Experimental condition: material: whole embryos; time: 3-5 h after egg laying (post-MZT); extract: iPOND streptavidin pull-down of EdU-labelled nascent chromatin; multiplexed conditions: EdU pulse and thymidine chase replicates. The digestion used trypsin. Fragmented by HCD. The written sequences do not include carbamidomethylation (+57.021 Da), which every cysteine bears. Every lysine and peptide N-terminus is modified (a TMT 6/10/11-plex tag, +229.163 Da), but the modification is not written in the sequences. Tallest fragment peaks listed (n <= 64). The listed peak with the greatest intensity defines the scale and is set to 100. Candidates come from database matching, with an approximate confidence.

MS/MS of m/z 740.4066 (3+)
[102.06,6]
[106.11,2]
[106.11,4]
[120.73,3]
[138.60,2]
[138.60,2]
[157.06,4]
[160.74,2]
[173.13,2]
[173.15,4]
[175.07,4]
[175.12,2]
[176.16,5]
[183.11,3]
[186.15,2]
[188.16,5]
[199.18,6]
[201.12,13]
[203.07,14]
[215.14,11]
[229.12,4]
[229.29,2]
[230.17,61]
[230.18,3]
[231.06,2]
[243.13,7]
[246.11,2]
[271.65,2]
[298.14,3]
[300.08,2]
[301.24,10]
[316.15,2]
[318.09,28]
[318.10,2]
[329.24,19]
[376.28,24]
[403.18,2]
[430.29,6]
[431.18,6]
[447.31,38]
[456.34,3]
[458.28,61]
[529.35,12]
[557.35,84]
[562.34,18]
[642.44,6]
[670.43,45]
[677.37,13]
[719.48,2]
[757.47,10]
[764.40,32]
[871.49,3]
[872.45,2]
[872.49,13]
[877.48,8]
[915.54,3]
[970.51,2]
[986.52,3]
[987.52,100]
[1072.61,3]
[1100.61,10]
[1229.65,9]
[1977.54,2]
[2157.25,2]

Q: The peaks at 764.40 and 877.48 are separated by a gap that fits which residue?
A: Difference 113.08, in line with leucine or isoleucine (L/I) (residue mass 113.08).

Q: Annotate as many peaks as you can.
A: y1 = 376.28, y2 = 447.31, y3 = 562.34, y4 = 677.37, y5 = 764.40, y6 = 877.48, b1 = 329.24, b2 = 458.28, b3 = 557.35, b4 = 670.43, b5 = 757.47, b6 = 872.49, b7 = 987.52, b8 = 1100.61, b9 = 1229.65, a1 = 301.24, a2 = 430.29, a3 = 529.35, a4 = 642.44, a8 = 1072.61, internal IS-CO = 173.13, internal SD-CO = 175.07, internal IS-H2O = 183.11, internal IS = 201.12, internal SD = 203.07, internal IE-CO = 215.14, internal EV = 229.12, internal DD = 231.06, internal IE = 243.13, internal ISD-H2O = 298.14, internal SDD-H2O = 300.08, internal ISD = 316.15, internal SDD = 318.09, internal ISDD = 431.18, imm E = 102.06, whole tag = 230.17

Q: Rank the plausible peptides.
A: VEVISDDIELISDDAK
Match confidence: 99%

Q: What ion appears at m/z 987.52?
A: Identity of m/z 987.52: b7 - the first 7 residues (VEVISDD), charge 1+.

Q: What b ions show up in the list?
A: b1, b2, b3, b4, b5, b6, b7, b8 and b9.

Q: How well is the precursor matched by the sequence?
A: Error in ppm: -0.3 (calculated m/z 740.4068).